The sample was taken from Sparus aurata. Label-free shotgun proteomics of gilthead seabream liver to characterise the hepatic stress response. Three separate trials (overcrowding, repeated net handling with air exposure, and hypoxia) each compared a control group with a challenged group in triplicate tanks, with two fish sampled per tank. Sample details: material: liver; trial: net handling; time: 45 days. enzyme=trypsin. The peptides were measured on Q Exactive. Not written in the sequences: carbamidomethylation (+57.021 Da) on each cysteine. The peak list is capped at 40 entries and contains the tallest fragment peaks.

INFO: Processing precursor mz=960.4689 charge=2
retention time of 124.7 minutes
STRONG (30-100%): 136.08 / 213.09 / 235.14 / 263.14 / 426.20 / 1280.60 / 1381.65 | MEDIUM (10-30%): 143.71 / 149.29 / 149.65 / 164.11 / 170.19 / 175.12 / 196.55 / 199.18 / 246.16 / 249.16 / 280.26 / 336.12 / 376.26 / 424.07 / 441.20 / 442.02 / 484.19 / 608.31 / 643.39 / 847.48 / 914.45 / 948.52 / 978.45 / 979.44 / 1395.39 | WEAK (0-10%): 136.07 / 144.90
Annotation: 136.08 -> immonium Y, 175.12 -> y1, 235.14 -> a2, 246.16 -> y2, 263.14 -> b2, 426.20 -> b3, 643.39 -> y6, 847.48 -> y8, 948.52 -> y9, 1280.60 -> y12, 1381.65 -> y13
What it could be: {"YVYITGCDTGFGNLLAR": "almost certain, 99%"}
Chemical formula: C86H130N22O26S | Monoisotopic mass: 1918.9247 Da | Error: -0.8 ppm | Explained intensity: 60% | Protein match: Dehydrogenase/reductase (SDR family) member 9 (DHRS9, A0A671TML1)